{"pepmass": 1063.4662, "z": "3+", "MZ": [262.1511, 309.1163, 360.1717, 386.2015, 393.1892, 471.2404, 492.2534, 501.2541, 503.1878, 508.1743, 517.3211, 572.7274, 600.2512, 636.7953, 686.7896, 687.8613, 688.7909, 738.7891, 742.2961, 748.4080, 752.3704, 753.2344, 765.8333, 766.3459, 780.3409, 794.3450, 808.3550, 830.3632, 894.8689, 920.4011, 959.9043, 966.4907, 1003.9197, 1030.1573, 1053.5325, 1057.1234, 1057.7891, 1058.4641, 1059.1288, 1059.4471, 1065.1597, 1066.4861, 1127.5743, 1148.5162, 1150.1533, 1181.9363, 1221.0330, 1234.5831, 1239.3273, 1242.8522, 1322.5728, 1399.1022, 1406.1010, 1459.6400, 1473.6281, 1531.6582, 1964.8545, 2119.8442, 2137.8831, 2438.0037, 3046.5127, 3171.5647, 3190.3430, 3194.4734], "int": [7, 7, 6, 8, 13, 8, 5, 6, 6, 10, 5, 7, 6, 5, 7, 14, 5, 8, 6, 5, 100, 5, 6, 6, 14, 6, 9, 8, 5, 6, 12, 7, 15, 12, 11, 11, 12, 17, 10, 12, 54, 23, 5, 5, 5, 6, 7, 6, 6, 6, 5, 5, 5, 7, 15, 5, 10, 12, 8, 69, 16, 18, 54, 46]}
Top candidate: SQSLMC[Carbamidomethyl]GHQDVMVAGGMESMSNVPYVMSR (fair)
Fragment ions: 752.3704: y6, 1473.6281: b13, 393.1892: y3, 2119.8442: b20-NH3, 959.9043: b18^2, 1057.7891: p-NH3^3, 572.7274: b10^2, 262.1511: y2, 794.3450: y14^2, 765.8333: y13^2, 492.2534: y4

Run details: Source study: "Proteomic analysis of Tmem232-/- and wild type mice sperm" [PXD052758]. Biological source: Mus musculus. Sample conditions: material: sperm from caudal epididymis; time: 8 weeks old; multiplexed genotypes: Tmem232 knockout and wild type. The proteins underwent trypsin digestion. The instrument was timsTOF Pro. The software merged each recognised isotope cluster into one peak at charge 1.